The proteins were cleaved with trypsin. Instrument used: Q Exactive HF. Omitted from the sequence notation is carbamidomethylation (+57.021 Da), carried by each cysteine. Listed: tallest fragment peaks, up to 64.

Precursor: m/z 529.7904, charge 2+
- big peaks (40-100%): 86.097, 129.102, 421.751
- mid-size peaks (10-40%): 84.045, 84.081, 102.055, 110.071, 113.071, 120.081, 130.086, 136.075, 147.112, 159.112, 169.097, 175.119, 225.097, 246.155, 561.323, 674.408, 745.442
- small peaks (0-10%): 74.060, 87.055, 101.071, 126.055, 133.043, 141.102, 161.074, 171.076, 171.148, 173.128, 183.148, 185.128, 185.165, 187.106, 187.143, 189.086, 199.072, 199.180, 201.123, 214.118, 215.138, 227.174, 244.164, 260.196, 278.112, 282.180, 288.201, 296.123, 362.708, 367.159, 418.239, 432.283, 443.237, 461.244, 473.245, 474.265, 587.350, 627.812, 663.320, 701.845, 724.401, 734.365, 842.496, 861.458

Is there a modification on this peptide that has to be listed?
No, none.

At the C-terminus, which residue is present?
The residue is lysine (K).

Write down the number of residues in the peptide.
10 residues in total.

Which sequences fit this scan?
ESPALETALK (0.99)

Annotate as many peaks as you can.
86.097 = immonium L/I | 129.102 = y1-H2O | 421.751 = y8²⁺ | 84.081 = immonium K-NH3 | 147.112 = y1 | 674.408 = y6 | 745.442 = y7 | 130.086 = y1-NH3 | 561.323 = y5 | 102.055 = a1 | 84.045 = immonium E-H2O | 842.496 = y8 | 296.123 = b3-H2O | 189.086 = a2 | 367.159 = b4-H2O | 199.072 = b2-H2O | 260.196 = y2 | 282.180 = PAL internal | 432.283 = y4 | 74.060 = immonium T

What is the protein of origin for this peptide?
protein-histidine N-methyltransferase (A0A7M7IUH5), residues 197 to 206.

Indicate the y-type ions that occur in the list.
y1, y2, y4, y5, y6, y7 and y8.

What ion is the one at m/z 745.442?
The signal at m/z 745.442 is annotated y7: the last 7 residues (ALETALK), charge 1+.